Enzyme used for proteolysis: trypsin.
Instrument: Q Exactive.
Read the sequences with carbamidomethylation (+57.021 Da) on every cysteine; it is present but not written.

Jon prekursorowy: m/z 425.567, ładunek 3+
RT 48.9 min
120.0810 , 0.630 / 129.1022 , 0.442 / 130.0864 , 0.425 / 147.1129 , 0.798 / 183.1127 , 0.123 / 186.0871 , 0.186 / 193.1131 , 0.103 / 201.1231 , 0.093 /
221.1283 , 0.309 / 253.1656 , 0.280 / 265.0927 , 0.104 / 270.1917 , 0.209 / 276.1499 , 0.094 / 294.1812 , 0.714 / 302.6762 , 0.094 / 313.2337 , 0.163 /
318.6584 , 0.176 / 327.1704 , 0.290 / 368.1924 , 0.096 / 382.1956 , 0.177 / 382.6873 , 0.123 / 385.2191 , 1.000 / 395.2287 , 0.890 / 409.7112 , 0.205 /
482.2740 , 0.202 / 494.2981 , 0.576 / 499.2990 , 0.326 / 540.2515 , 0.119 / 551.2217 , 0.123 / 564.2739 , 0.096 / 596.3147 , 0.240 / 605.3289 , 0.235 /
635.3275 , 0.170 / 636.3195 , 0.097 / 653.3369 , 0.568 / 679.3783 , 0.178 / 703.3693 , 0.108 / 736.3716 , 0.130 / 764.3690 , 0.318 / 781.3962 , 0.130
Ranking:
- LRDPNGQVTFK: very high
Monoisotopic mass: 1273.6779 Da
Measured neutral mass: 1273.679 Da
Fragment annotation: [(147.1129, "y1"), (294.1812, "y2"), (395.2287, "y3"), (494.2981, "y4"), (679.3783, "y6"), (270.1917, "b2"), (385.2191, "b3"), (193.1131, "b3^2+"), (482.2740, "b4"), (596.3147, "b5"), (653.3369, "b6"), (327.1704, "b6^2+"), (781.3962, "b7"), (129.1022, "y1-H2O"), (130.0864, "y1-NH3"), (605.3289, "y5-NH3"), (302.6762, "y5-H2O^2+"), (253.1656, "b2-NH3"), (368.1924, "b3-NH3"), (635.3275, "b6-H2O"), (318.6584, "b6-NH3^2+"), (764.3690, "b7-NH3"), (382.1956, "b7-H2O^2+"), (382.6873, "b7-NH3^2+"), (183.1127, "internal VT-H2O"), (186.0871, "internal GQ"), (201.1231, "internal VT"), (120.0810, "immonium F")]